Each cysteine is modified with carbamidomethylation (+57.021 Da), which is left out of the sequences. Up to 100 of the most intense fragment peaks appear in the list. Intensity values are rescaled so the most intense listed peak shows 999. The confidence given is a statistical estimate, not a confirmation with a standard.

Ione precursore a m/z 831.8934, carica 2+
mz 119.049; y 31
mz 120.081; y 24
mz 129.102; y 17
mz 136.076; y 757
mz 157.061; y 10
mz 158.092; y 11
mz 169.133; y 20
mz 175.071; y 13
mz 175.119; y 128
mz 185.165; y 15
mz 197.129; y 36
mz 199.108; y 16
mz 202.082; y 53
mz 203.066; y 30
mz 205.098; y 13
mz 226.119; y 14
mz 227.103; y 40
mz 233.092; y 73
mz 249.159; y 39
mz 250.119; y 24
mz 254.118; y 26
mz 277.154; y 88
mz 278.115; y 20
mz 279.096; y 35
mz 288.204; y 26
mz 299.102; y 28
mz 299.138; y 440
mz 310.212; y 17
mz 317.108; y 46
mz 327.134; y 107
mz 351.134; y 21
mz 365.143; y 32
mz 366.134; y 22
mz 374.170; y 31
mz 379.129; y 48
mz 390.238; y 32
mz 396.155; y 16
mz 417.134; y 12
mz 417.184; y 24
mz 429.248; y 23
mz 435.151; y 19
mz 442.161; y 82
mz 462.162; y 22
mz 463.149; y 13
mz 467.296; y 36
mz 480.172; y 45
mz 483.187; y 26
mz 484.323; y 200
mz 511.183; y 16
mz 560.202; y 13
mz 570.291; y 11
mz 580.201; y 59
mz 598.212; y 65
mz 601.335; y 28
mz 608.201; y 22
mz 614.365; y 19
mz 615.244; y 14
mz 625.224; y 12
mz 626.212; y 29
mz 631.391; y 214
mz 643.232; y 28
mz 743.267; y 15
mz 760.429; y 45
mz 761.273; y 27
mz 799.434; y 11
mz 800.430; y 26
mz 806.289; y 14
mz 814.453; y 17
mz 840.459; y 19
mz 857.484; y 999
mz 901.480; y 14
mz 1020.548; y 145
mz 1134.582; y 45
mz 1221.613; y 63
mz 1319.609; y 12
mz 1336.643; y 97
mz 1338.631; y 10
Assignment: YYESNYPDFPVLR
Reliability: fairly confident, 90%
Modified residues: none; Calculated monoisotopic mass: 1661.7726 Da; Matched intensity: 45%; Observed mass: 1661.772 Da; Residues whose order the peaks leave open: E3-D8, P10-V11
Fragment assignments:
mz,ion
120.08,imm. F
136.08,imm. Y
158.09,y1-NH3
169.13,internal PV-CO
175.12,y1
197.13,internal PV
202.08,internal SN
250.12,internal NY-CO
278.12,internal NY
288.20,y2
299.14,a2
310.21,internal PVL
327.13,b2
365.14,internal SNY
467.30,y4-NH3
484.32,y4
614.37,y5-NH3
631.39,y5
1336.64,y11

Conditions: Protease for the digest: trypsin. The data come from Q Exactive. The peak lists were processed by MaxQuant, which moves fragments of known charge to their 1+ m/z.